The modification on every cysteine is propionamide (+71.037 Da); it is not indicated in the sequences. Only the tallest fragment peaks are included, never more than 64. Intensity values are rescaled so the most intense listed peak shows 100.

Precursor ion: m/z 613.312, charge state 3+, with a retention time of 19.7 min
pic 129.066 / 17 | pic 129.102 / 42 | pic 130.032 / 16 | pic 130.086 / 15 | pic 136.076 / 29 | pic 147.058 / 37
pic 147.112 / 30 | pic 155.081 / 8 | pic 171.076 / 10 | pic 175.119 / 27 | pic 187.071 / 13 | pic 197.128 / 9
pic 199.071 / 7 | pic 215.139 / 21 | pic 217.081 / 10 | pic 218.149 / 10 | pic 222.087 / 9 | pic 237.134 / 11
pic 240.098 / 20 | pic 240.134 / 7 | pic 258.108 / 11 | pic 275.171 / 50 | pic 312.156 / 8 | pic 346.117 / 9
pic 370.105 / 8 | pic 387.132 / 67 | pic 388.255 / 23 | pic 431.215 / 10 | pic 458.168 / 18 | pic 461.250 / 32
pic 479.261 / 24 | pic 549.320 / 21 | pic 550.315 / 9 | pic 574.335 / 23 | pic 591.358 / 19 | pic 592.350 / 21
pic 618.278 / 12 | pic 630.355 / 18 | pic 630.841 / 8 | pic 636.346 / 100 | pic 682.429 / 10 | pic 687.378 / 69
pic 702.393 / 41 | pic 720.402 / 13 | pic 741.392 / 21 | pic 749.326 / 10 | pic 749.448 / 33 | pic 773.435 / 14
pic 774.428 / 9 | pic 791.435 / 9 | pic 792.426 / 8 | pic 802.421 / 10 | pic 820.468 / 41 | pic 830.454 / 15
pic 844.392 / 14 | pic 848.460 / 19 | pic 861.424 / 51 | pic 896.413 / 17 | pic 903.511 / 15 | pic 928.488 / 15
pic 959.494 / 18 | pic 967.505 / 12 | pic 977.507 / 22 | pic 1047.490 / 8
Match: EIVHIQAGQ[+0.9840]CGNQIGAK
P(correct): 50%
Alternatives: EIVHLQAGQ[+0.9840]CGNQIGAK - 50%
Neutral mass: 1836.914 Da
Peak labels (best match):
147.11  y1
218.15  y2
275.17  y3
388.26  y4
630.36  y6
687.38  y7
861.42  y8
431.22  y8^2
1047.49  y10
479.26  b4
240.13  b4^2
592.35  b5
720.40  b6
791.44  b7
848.46  b8
977.51  b9
129.10  y1-H2O
130.09  y1-NH3
844.39  y8-NH3
461.25  b4-H2O
574.34  b5-H2O
702.39  b6-H2O
773.44  b7-H2O
830.45  b8-H2O
959.49  b9-H2O
215.14  a2
820.47  a8
129.07  int(AG)
187.07  int(GQ[+0.9840])
237.13  int(VH)
258.11  int(AGQ[+0.9840])
346.12  int(CGN)

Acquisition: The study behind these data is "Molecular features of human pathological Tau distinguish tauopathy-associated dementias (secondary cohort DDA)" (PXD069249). Material from Homo sapiens was analysed. The sample: material: brain tissue, Brodmann area 39; extract: sarkosyl-insoluble fraction; clinical group: progressive supranuclear palsy. enzyme=trypsin. The mass spectrometer used was Q Exactive HF, with HCD as the fragmentation method.